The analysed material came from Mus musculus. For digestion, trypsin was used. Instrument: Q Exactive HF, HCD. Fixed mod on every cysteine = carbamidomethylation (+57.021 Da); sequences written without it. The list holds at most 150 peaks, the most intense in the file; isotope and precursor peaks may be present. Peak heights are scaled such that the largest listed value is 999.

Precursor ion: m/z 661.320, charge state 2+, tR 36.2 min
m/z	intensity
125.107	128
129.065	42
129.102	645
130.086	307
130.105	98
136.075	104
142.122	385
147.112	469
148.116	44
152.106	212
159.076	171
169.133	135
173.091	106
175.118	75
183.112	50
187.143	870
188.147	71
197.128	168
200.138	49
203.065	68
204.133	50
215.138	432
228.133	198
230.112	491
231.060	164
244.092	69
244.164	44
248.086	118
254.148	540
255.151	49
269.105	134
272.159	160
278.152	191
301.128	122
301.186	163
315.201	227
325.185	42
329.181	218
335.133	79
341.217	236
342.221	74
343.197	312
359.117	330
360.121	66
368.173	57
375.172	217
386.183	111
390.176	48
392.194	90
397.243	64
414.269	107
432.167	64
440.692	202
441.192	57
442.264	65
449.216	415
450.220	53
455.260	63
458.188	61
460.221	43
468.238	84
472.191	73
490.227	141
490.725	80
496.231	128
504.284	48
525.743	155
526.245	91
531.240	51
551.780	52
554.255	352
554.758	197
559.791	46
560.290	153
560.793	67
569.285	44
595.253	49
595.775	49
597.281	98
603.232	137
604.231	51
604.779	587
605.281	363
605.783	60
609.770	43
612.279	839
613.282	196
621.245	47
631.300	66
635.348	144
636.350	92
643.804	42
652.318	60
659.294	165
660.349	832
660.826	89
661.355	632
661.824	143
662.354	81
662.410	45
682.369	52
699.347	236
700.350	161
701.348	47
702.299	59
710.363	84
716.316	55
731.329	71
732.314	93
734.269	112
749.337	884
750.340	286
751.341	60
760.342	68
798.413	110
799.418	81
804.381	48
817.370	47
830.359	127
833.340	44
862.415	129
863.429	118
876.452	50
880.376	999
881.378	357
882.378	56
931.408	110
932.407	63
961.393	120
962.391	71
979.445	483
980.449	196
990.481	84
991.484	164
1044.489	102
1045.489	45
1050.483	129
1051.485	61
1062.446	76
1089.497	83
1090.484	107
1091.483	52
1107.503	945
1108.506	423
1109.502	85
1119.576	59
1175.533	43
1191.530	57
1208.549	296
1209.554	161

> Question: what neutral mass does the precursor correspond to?
The calculation (m/z − 1.00728) × 2 returns 1320.625 Da.

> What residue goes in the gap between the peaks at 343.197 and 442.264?
The separation is 99.067, consistent with valine (V) at residue mass 99.068.

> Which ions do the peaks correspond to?
147.112: y1 +K
278.152: y2 +M
392.194: y3 +N
449.216: y4 +G
612.279: y5 +Y
749.337: y6 +H
375.172: y6^2
880.376: y7 +M
440.692: y7^2
979.445: y8 +V
490.227: y8^2
1050.483: y9 +A
525.743: y9^2
1107.503: y10 +G
554.255: y10^2
1208.549: y11 +T
604.779: y11^2
215.138: b2 +LT
272.159: b3 +G
343.197: b4 +A
442.264: b5 +V
710.363: b7 +MH
1044.489: b10 +YGN
1175.533: b11 +M
129.102: y1-H2O
130.086: y1-NH3
595.253: y5-NH3
732.314: y6-NH3
1090.484: y10-NH3
1191.530: y11-NH3
595.775: y11-H2O^2
197.128: b2-H2O
254.148: b3-H2O
325.185: b4-H2O
187.143: a2
244.164: a3
315.201: a4
414.269: a5
682.369: a7
652.318: precursor-H2O^2
129.065: GA internal
159.076: TG internal
228.133: GAV internal
230.112: TGA internal
269.105: MH internal
301.128: HY internal
329.181: TGAV internal
335.133: YGN internal
368.173: VMH internal
432.167: MHY internal
472.191: HYGN internal
531.240: VMHY internal
136.075: Imm-Y
130.105: y1-H2O 13C
148.116: y1 13C
188.147: a2 13C
255.151: b3-H2O 13C
441.192: y7^2 13C
450.220: y4 13C
490.725: y8^2 13C
526.245: y9^2 13C
554.758: y10^2 13C
605.281: y11^2 13C
605.783: y11^2 13C2
613.282: y5 13C
750.340: y6 13C
751.341: y6 13C2
881.378: y7 13C
882.378: y7 13C2
980.449: y8 13C
1045.489: b10 13C
1051.485: y9 13C
1091.483: y10-NH3 13C
1108.506: y10 13C
1109.502: y10 13C2
1209.554: y11 13C

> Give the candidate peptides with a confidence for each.
- LTGAVMHYGNMK (prob. 0.99)
Apparently also in the isolation window: DDQVYPM[+15.9949]NPPK (2+, m/z 660.30): b2 231.060, y3 341.217, b3 359.117, y4 455.260, b4 458.188, b5 621.245, y6 699.347, y7 862.415